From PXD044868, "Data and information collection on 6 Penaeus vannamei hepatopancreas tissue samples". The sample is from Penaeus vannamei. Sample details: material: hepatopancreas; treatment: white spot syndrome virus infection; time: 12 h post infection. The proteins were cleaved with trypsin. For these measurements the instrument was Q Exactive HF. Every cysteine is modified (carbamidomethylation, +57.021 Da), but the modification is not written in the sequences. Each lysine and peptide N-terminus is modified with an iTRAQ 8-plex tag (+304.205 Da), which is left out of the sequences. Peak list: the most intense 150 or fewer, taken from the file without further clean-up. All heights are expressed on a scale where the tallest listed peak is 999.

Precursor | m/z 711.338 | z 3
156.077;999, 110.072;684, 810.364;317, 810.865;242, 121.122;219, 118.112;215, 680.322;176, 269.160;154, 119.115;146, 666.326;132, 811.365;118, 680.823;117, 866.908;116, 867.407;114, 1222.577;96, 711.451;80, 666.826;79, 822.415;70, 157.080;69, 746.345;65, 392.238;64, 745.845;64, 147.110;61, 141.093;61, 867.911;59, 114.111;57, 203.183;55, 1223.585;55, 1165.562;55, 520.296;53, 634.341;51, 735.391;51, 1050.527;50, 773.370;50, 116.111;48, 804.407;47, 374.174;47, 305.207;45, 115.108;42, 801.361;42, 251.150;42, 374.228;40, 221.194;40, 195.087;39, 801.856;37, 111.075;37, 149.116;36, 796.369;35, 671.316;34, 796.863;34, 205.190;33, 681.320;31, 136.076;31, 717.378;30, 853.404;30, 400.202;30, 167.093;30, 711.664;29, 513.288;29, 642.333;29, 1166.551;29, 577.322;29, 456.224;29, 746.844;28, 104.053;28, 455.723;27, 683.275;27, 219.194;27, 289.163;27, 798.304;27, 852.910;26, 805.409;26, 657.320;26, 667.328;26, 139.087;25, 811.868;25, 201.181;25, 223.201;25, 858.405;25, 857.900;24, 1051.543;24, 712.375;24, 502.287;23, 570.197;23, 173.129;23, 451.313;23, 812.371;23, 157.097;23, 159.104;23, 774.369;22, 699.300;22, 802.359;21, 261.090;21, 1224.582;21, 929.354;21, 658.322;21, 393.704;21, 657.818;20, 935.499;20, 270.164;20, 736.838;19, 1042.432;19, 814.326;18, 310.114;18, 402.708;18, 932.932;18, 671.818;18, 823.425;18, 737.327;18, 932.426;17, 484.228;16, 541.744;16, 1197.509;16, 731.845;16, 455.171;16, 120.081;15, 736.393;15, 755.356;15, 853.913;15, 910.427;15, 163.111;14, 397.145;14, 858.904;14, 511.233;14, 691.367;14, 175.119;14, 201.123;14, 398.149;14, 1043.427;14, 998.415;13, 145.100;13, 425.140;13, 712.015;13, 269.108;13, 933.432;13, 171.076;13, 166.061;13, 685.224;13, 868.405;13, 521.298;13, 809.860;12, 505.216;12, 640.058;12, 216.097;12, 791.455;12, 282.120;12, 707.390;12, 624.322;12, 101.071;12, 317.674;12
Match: SQGGTSLDDGHMELMLH (confidence 0.99)
Modified residues: only the fixed ones | Calculated mass: 2130.9981 Da | Backbone bonds with an ion: 16 of 16 | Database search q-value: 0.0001 | Organism: Penaeus vannamei | Specificity: one end was not made by the enzyme
Labelled peaks: {"156.077": "y_1", "110.072": "immonium H", "810.364": "b_13²⁺", "810.865": "b_13²⁺ 13C", "121.122": "tag reporter", "118.112": "tag reporter", "680.322": "b_11²⁺", "269.160": "y_2", "119.115": "tag reporter", "811.365": "b_13²⁺ 13C2", "680.823": "b_11²⁺ 13C", "866.908": "b_14²⁺", "867.407": "b_14²⁺ 13C", "1222.577": "b_10", "822.415": "b_6", "157.080": "y_1 13C", "746.345": "b_12²⁺ 13C", "392.238": "b_1", "745.845": "b_12²⁺", "867.911": "b_14²⁺ 13C2", "114.111": "tag reporter", "1223.585": "b_10 13C", "1165.562": "b_9", "520.296": "b_2", "634.341": "b_4", "735.391": "b_5", "1050.527": "b_8", "773.370": "y_6", "116.111": "tag reporter", "804.407": "b_6-H2O", "374.174": "internal MEL", "115.108": "tag reporter", "801.361": "b_13-H2O²⁺", "251.150": "y_2-H2O", "195.087": "internal GH", "801.856": "b_13-H2O²⁺ 13C", "111.075": "immonium H 13C", "671.316": "b_11-H2O²⁺", "681.320": "b_11²⁺ 13C2", "717.378": "b_5-H2O", "400.202": "y_3", "167.093": "internal GH-CO", "513.288": "y_4", "642.333": "y_5", "577.322": "b_3", "456.224": "y_7²⁺ 13C", "746.844": "b_12²⁺ 13C2", "104.053": "immonium M", "455.723": "y_7²⁺", "805.409": "b_6-H2O 13C", "811.868": "b_13²⁺ 13C3", "858.405": "b_14-H2O²⁺ 13C", "857.900": "b_14-H2O²⁺", "502.287": "b_2-H2O", "173.129": "internal SL-CO", "774.369": "y_6 13C", "699.300": "y_12²⁺", "802.359": "b_13-H2O²⁺ 13C2", "261.090": "internal ME", "1224.582": "b_10 13C2", "935.499": "b_7", "270.164": "y_2 13C", "736.838": "b_12-H2O²⁺", "310.114": "internal DGH", "932.932": "b_15²⁺ 13C", "671.818": "b_11-H2O²⁺ 13C", "823.425": "b_6 13C", "737.327": "b_12-NH3²⁺", "932.426": "b_15²⁺", "484.228": "y_8²⁺", "541.744": "y_9²⁺", "1197.509": "y_10", "455.171": "internal GHME", "736.393": "b_5 13C", "755.356": "y_6-H2O", "910.427": "y_7", "858.904": "b_14-H2O²⁺ 13C2", "511.233": "internal HMEL", "201.123": "internal SL", "398.149": "internal HME", "425.140": "internal DDGH", "269.108": "internal HM", "933.432": "b_15²⁺ 13C2", "868.405": "b_14²⁺ 13C3", "521.298": "b_2 13C", "505.216": "internal MELM", "216.097": "internal GGT", "624.322": "y_5-H2O", "101.071": "immonium Q"}